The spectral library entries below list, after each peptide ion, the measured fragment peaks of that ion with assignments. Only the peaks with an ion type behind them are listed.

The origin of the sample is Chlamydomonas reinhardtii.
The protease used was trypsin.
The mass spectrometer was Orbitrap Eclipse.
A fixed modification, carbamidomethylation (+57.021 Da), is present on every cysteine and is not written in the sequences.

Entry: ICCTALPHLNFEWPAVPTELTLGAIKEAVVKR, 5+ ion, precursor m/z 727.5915
159.092 : 0.105 = imm. W
169.097 : 0.079 = internal PA
171.113 : 0.022 = internal AV
175.119 : 0.022 = y1
268.165 : 0.049 = internal PAV
274.122 : 0.044 = b2
310.140 : 0.021 = internal PTE-H2O
328.150 : 0.030 = internal PTE
355.176 : 0.031 = internal WPA
441.234 : 0.021 = internal PTEL
535.838 : 0.027 = y10^2+
572.388 : 0.020 = y5
575.680 : 0.550 = y16^3+
606.237 : 0.026 = b5
608.703 : 0.032 = y17^3+
609.038 : 0.048 = y17^3+ M+1
642.904 : 0.054 = y12^2+
664.733 : 0.088 = y19^3+
699.446 : 0.058 = y13^2+
701.430 : 0.042 = y6
719.321 : 0.031 = b6
738.357 : 0.035 = internal PHLNFE
763.966 : 0.081 = y14^2+
812.879 : 0.028 = b13-H2O^2+
814.490 : 0.087 = y15^2+
821.878 : 0.177 = b13^2+
829.525 : 0.046 = y7
854.011 : 0.039 = y16-H2O^2+
854.512 : 0.053 = y16-H2O^2+ M+1
863.016 : 1.000 = y16^2+
870.405 : 0.028 = b14^2+
905.923 : 0.200 = b15^2+
912.551 : 0.073 = y17^2+
942.608 : 0.022 = y8
948.069 : 0.023 = y18^2+
948.571 : 0.038 = y18^2+ M+1
955.457 : 0.071 = b16^2+
955.959 : 0.117 = b16^2+ M+1
996.596 : 0.062 = y19^2+
1070.667 : 0.080 = y10
1183.750 : 0.029 = y11
1284.800 : 0.029 = y12
1456.671 : 0.053 = b12
1642.749 : 0.040 = b13
Confidence in the match: 99%